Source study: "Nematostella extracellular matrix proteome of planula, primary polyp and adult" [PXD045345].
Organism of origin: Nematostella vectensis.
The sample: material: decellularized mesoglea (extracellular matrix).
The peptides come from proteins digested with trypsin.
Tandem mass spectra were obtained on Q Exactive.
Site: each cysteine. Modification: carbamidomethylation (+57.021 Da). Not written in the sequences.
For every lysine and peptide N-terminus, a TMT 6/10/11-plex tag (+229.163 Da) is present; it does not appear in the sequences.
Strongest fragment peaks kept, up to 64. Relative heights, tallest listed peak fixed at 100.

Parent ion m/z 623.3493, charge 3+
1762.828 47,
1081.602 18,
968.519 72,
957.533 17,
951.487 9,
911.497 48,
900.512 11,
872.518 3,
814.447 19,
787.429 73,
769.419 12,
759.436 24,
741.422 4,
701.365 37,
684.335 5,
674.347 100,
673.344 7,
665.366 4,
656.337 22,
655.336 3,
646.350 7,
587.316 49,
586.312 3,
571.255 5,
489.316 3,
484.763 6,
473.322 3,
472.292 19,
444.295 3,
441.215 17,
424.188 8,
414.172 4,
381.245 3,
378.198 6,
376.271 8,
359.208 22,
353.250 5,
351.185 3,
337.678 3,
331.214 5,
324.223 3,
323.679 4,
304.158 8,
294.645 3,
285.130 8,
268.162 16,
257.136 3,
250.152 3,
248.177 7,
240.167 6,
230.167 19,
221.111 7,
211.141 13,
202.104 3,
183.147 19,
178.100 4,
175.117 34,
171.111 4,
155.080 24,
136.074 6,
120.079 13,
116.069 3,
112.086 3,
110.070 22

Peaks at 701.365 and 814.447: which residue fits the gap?
A residue mass of 113.084, that of leucine or isoleucine (L/I), matches the observed gap of 113.082.

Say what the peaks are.
175.117	y1+
304.158	y2+
441.215	y3+
221.111	y3++
294.645	y4++
701.365	y5+
351.185	y5++
814.447	y6+
911.497	y7+
968.519	y8+
484.763	y8++
1081.602	y9+
359.208	b1+
472.292	b2+
587.316	b3+
674.347	b4+
787.429	b5+
900.512	b6+
957.533	b7+
424.188	y3-NH3+
571.255	y4-NH3+
684.335	y5-NH3+
951.487	y8-NH3+
656.337	b4-H2O+
769.419	b5-H2O+
331.214	a1+
444.295	a2+
646.350	a4+
759.436	a5+
872.518	a6+
155.080	internal GP
171.111	internal IG
183.147	internal PL-CO
211.141	internal PL
257.136	internal FH-CO
268.162	internal IGP
285.130	internal FH
324.223	internal PLL
381.245	internal IIGP
414.172	internal FHE
110.070	immonium H
112.086	immonium R-NH3
120.079	immonium F
230.167	whole tag

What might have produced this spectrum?
1. EIN[+0.9840]SIIGPLLFHER 99%

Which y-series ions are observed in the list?
y1, y2, y3, y4, y5, y6, y7, y8 and y9.

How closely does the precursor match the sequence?
The m/z calculates to 623.3542, so the error is -7.8 ppm.